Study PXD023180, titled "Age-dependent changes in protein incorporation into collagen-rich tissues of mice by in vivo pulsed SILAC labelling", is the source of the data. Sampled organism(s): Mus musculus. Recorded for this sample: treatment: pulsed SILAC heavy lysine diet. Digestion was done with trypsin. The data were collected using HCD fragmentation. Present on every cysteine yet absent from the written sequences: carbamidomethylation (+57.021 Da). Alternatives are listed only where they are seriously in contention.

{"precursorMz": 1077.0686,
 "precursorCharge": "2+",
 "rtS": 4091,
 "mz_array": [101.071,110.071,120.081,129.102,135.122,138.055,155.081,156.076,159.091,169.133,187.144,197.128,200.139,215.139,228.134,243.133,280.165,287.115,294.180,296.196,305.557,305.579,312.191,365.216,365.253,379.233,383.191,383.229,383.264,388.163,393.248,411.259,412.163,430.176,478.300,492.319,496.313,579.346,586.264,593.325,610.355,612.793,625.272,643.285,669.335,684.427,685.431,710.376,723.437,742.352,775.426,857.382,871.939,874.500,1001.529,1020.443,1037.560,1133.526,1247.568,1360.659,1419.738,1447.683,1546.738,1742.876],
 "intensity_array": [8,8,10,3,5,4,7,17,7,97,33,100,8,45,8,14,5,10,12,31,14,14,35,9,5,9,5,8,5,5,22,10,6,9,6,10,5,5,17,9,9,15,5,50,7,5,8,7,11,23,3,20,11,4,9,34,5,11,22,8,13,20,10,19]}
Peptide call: TLPVPVVSLNIYDVGPTTMH 0.99
PTMs: none
Formula: C98H157N23O29S
Monoisotopic mass: 2152.1238 Da
Precursor error: -0.5 ppm
Protein match: Collagen alpha-1(XII) chain (Col12a1, Q60847)
Protein positions: 1472-1491
Precursor neutral mass: 2152.123 Da
Termini: one end was not made by the enzyme
Order taken from the database: T1-L2, P5-V7, P16-T17
Fragment annotation:
156.076  y1 +H
287.115  y2 +M
388.163  y3 +T
586.264  y5 +PT
643.285  y6 +G
742.352  y7 +V
857.382  y8 +D
1020.443  y9 +Y
1133.526  y10 +I
1247.568  y11 +N
1360.659  y12 +L
1447.683  y13 +S
1742.876  y16 +PVV
871.939  y16^2
215.139  b2 +TL
312.191  b3 +P
411.259  b4 +V
625.272  y6-H2O
197.128  b2-H2O
294.180  b3-H2O
393.248  b4-H2O
187.144  a2
383.264  a4
155.081  internal-GP
200.139  internal-LN-CO
228.134  internal-LN
296.196  internal-VPV
383.229  internal-PVVS
492.319  internal-PVPVV
496.313  internal-PVVSL
579.346  internal-PVPVVS
610.355  internal-PVVSLN
110.071  H immonium